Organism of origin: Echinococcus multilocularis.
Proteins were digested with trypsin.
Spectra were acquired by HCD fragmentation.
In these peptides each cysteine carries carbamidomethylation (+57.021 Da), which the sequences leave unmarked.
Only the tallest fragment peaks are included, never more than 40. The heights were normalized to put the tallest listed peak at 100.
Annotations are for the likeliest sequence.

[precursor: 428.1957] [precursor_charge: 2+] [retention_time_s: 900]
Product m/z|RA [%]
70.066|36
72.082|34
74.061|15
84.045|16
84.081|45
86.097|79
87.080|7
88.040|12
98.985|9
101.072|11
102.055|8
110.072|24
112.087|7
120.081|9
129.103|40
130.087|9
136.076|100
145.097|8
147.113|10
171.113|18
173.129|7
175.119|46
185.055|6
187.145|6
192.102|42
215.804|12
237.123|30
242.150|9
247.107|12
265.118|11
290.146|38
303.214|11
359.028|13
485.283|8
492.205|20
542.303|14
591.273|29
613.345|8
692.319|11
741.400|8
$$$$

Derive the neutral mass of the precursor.
Take the m/z, subtract 1.00728, multiply what remains by 2, and you get 854.377 Da.

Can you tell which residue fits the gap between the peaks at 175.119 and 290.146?
Observed difference: 115.027. Matching residue: aspartate (D). Residue mass: 115.027.

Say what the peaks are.
136.076 -> Imm-Y; 175.119 -> y1+; 290.146 -> y2+; 72.082 -> Imm-V; 237.123 -> a2+; 591.273 -> y5+; 492.205 -> y4+; 74.061 -> Imm-T; 247.107 -> b2-H2O+; 88.040 -> Imm-D; 692.319 -> y6+; 265.118 -> b2+; 112.087 -> Imm-R-NH3

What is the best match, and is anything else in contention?
YTVSDDR [very high, 99%]
Another precursor seems to contribute: IGAAGPAAAR (2+, m/z 427.75): 171.113 -> b2+; 242.150 -> b3+; 485.283 -> y5+; 542.303 -> y6+; 613.345 -> y7+; 741.400 -> y9+